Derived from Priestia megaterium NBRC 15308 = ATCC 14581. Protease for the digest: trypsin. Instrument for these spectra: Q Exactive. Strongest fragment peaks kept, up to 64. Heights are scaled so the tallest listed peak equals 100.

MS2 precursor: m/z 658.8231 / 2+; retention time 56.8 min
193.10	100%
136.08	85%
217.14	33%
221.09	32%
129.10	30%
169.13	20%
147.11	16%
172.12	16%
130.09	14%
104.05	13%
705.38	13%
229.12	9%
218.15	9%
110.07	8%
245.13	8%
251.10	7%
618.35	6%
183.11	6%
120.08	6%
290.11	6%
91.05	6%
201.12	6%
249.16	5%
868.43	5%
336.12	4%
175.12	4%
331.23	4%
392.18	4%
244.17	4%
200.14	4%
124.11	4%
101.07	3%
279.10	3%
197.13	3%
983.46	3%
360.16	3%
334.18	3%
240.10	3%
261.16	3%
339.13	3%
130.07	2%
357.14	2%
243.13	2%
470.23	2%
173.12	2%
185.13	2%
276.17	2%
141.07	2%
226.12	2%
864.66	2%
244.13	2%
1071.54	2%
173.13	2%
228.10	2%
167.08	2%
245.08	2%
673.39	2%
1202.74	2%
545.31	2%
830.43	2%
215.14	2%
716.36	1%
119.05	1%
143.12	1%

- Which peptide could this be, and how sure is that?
  GYLDYSGTELAK
Match probability: 99%

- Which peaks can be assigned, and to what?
  129.10 y1-H2O; 130.09 y1-NH3; 136.08 Y immonium; 147.11 y1; 185.13 internal LA; 193.10 a2; 200.14 y2-H2O; 201.12 y2-NH3; 215.14 internal EL-CO; 218.15 y2; 221.09 b2; 229.12 internal LD; 243.13 internal EL; 251.10 internal YS; 279.10 internal DY; 331.23 y3; 334.18 b3; 618.35 y6; 705.38 y7; 868.43 y8; 983.46 y9

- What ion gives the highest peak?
  m/z 193.10 is a2: the first 2 residues (GY), charge 1+, minus CO.